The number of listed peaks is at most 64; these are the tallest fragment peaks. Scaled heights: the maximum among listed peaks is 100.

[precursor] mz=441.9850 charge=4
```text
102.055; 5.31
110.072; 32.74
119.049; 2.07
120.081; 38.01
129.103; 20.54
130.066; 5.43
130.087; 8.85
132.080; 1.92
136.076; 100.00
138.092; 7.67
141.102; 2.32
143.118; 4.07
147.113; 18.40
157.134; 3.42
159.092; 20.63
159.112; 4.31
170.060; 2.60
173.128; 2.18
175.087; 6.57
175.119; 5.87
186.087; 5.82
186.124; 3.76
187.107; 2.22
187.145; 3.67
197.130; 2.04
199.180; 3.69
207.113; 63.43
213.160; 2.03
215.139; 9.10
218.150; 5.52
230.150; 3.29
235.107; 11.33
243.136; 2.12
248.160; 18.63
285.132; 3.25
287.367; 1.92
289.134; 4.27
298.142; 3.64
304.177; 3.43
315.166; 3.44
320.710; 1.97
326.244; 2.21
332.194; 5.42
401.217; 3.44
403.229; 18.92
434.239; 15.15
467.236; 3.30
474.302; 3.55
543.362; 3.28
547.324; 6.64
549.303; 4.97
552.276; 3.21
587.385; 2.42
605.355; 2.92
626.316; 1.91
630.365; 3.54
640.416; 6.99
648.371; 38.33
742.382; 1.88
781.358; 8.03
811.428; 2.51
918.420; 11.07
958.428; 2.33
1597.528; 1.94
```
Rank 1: RFYEANHIAFLANAK
Probability correct: 99%
Competing matches: none
Cleavages seen: 8 of 14 | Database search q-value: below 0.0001 | Protein match: Aryl-phospho-beta-D-glucosidase BglC (bglC, P42403) | Observed mass: 1763.911 Da
Peak assignments: 147.113 is y1, 218.150 is y2, 332.194 is y3, 403.229 is y4, 304.177 is b2, 467.236 is b3, 781.358 is b6, 918.420 is b7, 129.103 is y1-H2O, 130.087 is y1-NH3, 315.166 is y3-NH3, 186.087 is int(AN), 102.055 is imm(E), 110.072 is imm(H), 120.081 is imm(F), 136.076 is imm(Y)

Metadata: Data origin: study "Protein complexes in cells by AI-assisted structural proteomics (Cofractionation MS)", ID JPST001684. The origin of the sample is Bacillus subtilis subsp. subtilis str. 168. Experimental condition: strain: 168. Proteins were cut into peptides with trypsin. The measurements were made on Q Exactive.